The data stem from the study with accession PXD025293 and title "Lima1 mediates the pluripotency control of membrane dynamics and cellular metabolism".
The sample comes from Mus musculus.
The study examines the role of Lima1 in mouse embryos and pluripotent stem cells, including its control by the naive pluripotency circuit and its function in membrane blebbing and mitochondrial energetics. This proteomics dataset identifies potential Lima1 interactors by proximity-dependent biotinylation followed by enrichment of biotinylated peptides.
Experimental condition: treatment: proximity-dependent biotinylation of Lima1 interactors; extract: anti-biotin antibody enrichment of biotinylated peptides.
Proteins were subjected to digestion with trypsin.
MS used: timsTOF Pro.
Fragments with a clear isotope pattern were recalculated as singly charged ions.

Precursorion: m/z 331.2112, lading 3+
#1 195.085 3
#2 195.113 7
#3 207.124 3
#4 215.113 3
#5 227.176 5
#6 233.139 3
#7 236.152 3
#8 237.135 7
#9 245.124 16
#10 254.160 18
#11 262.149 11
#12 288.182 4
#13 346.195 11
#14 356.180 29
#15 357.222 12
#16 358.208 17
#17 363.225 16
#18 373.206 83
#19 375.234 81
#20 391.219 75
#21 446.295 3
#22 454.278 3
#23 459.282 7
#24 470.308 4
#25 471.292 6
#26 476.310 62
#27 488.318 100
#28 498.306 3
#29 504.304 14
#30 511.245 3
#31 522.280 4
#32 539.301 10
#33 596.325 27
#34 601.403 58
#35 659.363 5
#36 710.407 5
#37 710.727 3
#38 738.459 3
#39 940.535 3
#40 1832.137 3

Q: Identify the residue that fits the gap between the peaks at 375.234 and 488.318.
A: Gap: 113.084 | Match: leucine or isoleucine (L/I) | Residue mass: 113.084

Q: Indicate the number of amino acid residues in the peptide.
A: Residue count: 8.

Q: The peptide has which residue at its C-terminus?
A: Arginine (R)

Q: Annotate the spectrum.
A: 488.318 y4, 373.206 b3-H2O, 375.234 y3, 391.219 b3, 476.310 a4, 601.403 y5, 254.160 b2, 358.208 y3-NH3, 245.124 y2-NH3, 363.225 a3, 504.304 b4, 357.222 y3-H2O, 262.149 y2, 237.135 b2-NH3, 471.292 y4-NH3, 227.176 internal LL, 470.308 y4-H2O, 236.152 b2-H2O, 738.459 y6

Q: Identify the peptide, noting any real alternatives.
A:
1. RPHLLLSR [99%]

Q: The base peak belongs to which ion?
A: m/z 488.318 corresponds to y4, i.e. the last 4 residues (LLSR), charge 1+.

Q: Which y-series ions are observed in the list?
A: y2, y3, y4, y5 and y6.